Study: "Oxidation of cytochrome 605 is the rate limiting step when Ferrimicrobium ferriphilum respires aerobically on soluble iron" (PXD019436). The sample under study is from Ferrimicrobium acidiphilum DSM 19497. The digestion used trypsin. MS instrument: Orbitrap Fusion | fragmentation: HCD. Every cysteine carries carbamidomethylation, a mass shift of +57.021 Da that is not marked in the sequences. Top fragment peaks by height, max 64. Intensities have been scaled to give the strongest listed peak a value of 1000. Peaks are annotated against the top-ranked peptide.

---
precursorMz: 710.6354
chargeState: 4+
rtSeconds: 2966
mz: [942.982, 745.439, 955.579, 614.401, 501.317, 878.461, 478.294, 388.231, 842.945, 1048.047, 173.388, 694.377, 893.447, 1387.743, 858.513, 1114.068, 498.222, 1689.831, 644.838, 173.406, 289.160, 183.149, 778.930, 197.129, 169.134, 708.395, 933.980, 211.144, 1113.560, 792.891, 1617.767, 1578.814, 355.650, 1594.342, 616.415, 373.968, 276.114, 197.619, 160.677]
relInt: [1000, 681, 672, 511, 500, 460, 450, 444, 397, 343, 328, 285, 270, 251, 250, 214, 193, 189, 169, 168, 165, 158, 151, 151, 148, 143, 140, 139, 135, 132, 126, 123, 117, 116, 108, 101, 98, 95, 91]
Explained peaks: 289.160: y3 | 388.231: y4 | 501.317: y5 | 614.401: y6 | 745.439: y7 | 955.579: y9 | 478.294: y9²⁺ | 197.129: b2 | 708.395: b7 | 644.838: b13²⁺ | 1387.743: b14 | 694.377: b14²⁺ | 842.945: b17²⁺ | 878.461: b18²⁺ | 942.982: b19²⁺ | 1048.047: b21²⁺ | 1113.560: b22²⁺ | 933.980: b19-H2O²⁺ | 169.134: a2 | 183.149: int(PL-CO) | 211.144: int(PL) | 498.222: int(PAEAE) | 1114.068: b22²⁺ M+1
Call: VPPTLEAPAFAHGVPAEAEPLMLIVGGR (90%)
Elemental formula: C130H207N33O36S
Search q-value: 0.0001
Source protein: D-alanine--D-alanine ligase (ddl, A0A0D8FRK4)
Location: 51-78
Protein's organism: Ferrimicrobium acidiphilum
Observed mass: 2838.512 Da